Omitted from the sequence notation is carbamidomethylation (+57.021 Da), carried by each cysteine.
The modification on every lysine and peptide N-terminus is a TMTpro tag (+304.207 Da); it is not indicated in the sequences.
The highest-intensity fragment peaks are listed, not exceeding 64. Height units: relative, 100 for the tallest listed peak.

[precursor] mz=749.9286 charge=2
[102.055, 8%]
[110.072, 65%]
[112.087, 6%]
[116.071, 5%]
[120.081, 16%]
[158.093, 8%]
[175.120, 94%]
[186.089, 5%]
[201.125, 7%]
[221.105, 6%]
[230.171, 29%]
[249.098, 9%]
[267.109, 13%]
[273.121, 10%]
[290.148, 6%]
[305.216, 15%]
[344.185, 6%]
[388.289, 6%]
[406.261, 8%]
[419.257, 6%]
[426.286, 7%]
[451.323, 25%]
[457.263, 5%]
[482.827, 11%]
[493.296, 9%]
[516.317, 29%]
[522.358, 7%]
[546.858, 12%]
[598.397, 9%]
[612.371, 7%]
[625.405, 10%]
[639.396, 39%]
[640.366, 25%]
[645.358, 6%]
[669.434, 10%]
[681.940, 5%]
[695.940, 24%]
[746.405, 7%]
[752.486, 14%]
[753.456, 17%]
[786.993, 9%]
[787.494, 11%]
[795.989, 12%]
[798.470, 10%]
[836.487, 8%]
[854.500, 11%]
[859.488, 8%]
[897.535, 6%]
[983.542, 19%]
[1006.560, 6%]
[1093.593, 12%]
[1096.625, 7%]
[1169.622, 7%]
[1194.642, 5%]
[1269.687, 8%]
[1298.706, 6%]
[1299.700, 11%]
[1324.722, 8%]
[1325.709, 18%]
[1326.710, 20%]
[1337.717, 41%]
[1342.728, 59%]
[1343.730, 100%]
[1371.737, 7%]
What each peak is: 102.055 is Imm-E, 112.087 is Imm-R-NH3, 120.081 is Imm-F, 158.093 is y1-NH3+, 175.120 is y1+, 273.121 is y2-NH3+, 290.148 is y2+, 305.216 is cleaved tag, 344.185 is int(LTE), 406.261 is b1+, 493.296 is b2+, 516.317 is y4+, 612.371 is a3+, 640.366 is b3+, 645.358 is y5+, 746.405 is y6+, 753.456 is b4+, 836.487 is b5-H2O+, 854.500 is b5+, 859.488 is y7+, 983.542 is b6+, 1006.560 is y8+, 1093.593 is y9+, 1096.625 is b7+, 1324.722 is b9+
What it could be:
1. TSFLTELIDR (99%)
Modifications: only the fixed ones | Monoisotopic mass: 1497.8363 Da | Mass error: +4.2 ppm | Bond coverage: 9 of 9 | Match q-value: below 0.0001 | Measured neutral mass: 1497.843 Da

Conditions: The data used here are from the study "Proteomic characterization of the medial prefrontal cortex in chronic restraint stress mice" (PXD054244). This sample is of Mus musculus origin. Conditions of this sample: material: medial prefrontal cortex. For digestion, trypsin was used. The instrument used was Orbitrap Fusion Lumos.